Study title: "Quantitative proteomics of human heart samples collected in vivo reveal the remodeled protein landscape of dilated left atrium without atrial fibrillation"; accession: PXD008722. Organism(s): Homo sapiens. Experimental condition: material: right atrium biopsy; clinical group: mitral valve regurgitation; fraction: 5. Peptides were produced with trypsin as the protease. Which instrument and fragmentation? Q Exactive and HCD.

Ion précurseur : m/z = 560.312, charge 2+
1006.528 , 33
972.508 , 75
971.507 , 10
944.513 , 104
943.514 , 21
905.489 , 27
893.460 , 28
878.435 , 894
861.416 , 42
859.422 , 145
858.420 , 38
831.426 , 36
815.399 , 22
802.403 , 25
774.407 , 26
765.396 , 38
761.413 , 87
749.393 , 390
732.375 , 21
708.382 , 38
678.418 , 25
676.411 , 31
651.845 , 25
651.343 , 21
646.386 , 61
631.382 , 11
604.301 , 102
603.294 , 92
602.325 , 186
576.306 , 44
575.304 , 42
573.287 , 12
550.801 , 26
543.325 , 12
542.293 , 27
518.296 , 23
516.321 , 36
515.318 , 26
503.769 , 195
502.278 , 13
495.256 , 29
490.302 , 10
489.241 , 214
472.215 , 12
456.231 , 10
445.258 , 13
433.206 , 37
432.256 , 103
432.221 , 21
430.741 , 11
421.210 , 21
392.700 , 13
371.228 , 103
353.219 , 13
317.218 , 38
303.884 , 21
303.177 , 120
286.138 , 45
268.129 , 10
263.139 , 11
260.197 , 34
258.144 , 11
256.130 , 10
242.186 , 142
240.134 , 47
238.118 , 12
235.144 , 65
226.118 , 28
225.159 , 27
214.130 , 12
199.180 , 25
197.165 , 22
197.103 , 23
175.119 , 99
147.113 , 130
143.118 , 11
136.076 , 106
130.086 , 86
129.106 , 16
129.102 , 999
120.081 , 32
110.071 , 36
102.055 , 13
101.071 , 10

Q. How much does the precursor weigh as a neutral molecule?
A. Multiplying (m/z − 1.00728) by 2 gives a neutral mass of 1118.609 Da.

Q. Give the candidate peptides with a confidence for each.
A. LKEFLGEQR
P(correct): 0.99
Competing matches: -

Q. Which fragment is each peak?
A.
ion	m/z
y7	878.435
y6	749.393
y4	489.241
y8 2+	503.769
y5	602.325
b2	242.186
y2	303.177
b3	371.228
y1	175.119
int KE-H2O	240.134
y7-NH3	861.416
y8	1006.528
imm. F	120.081
y8-NH3 2+	495.256
b2-NH3	225.159
b4	518.296
y3	432.221
imm. E	102.055
b3-H2O	353.219
y4-NH3	472.215
int KE	258.144
b5	631.382
a4	490.302
imm. Q	101.071

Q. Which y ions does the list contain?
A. y1, y2, y3, y4, y5, y6, y7 and y8.